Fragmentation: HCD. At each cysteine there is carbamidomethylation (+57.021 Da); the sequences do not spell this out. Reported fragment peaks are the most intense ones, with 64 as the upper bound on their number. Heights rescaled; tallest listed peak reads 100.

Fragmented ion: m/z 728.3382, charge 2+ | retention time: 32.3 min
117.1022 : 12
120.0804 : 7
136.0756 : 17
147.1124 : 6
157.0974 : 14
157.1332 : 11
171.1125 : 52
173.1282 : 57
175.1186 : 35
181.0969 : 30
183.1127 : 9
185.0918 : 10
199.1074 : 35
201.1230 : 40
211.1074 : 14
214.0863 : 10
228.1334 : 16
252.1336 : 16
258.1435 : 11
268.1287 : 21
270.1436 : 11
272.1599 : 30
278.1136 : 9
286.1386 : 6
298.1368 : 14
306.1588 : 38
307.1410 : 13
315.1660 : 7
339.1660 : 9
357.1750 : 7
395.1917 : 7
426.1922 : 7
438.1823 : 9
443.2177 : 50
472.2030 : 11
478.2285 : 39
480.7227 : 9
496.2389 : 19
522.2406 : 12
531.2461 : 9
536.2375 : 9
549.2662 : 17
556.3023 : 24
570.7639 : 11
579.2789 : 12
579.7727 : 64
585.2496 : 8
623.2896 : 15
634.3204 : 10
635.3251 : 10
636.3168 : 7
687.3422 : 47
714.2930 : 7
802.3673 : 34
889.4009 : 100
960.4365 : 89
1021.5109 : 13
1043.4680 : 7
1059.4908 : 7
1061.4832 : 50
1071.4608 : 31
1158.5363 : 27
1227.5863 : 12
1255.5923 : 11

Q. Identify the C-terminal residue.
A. Arginine, symbol R.

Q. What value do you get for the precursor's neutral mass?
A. 1454.662 Da; that is (m/z − 1.00728) times 2.

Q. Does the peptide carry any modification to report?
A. Yes. To report: cyclisation to pyroglutamate on the N-terminus.

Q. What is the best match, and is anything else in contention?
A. (pyro)-QVSPTASDMLHMR (0.99)

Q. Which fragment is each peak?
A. 175.1186 y1; 306.1588 y2; 443.2177 y3; 556.3023 y4; 687.3422 y5; 802.3673 y6; 889.4009 y7; 960.4365 y8; 480.7227 y8++; 1061.4832 y9; 531.2461 y9++; 1158.5363 y10; 579.7727 y10++; 623.2896 y11++; 211.1074 b2; 298.1368 b3; 395.1917 b4; 496.2389 b5; 426.1922 y3-NH3; 1043.4680 y9-H2O; 522.2406 y9-H2O++; 570.7639 y10-H2O++; 478.2285 b5-H2O; 549.2662 b6-H2O; 183.1127 a2; 270.1436 a3; 157.0974 internal SP-CO; 171.1125 internal PT-CO; 181.0969 internal PT-H2O; 185.0918 internal SP; 199.1074 internal PT; 268.1287 internal SPT-H2O; 286.1386 internal SPT; 357.1750 internal SPTA; 472.2030 internal PTASD